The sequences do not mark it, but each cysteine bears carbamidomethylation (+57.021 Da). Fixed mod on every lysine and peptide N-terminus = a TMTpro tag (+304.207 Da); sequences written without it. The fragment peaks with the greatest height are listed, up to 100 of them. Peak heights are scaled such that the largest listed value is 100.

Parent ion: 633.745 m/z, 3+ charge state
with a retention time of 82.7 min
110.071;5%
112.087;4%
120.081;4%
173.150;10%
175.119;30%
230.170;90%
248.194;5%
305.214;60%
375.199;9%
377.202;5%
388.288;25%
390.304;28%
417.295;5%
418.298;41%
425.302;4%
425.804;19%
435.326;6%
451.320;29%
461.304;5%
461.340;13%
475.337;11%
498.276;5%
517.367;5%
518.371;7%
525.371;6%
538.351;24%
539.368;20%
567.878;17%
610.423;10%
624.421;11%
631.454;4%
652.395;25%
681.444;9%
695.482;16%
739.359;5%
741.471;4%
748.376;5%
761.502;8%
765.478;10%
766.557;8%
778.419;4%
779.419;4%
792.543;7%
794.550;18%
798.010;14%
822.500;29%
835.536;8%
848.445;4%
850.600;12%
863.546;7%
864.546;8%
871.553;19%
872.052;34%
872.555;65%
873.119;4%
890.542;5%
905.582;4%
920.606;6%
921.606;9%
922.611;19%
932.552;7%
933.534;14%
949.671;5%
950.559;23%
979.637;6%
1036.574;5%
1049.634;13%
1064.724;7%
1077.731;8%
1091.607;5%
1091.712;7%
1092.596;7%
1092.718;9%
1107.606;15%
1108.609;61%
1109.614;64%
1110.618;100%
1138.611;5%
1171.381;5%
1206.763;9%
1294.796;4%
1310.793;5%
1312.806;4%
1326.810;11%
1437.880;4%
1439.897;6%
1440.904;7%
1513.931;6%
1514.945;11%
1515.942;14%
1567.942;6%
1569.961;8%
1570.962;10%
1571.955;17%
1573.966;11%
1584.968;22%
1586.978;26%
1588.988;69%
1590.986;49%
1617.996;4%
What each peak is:
ion	m/z
y1+ +K	451.320
y2+ +S	538.351
y3+ +N	652.395
y4+ +L	765.478
y5+ +G	822.500
y6+ +Q	950.559
y7+ +V	1049.634
y8++ +K	741.471
b1+ +I	418.298
b2+ +K	850.600
b2++	425.804
b3+ +V	949.671
b3++	475.337
b4+ +Q	1077.731
b4++	539.368
b5++ +G	567.878
b6++ +L	624.421
b7++ +N	681.444
y6-H2O+	932.552
y6-NH3+	933.534
b2-NH3++	417.295
a1+	390.304
cleaved tag	305.214
Top candidate: IKVQGLNSK (confident)
Elemental formula: C67[13C]21H154N16[15N]6O22; Calculated monoisotopic mass: 1898.2135 Da; Cleavages seen: 8 of 8; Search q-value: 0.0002; Protein match: Filamin-C (FLNC, Q14315); Stretches of unproven order: none

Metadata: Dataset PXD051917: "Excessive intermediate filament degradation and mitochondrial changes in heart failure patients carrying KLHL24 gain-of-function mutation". Material from Homo sapiens was analysed. The proteins had been digested by trypsin. Instrument: Orbitrap Exploris 480 (fragmentation by HCD).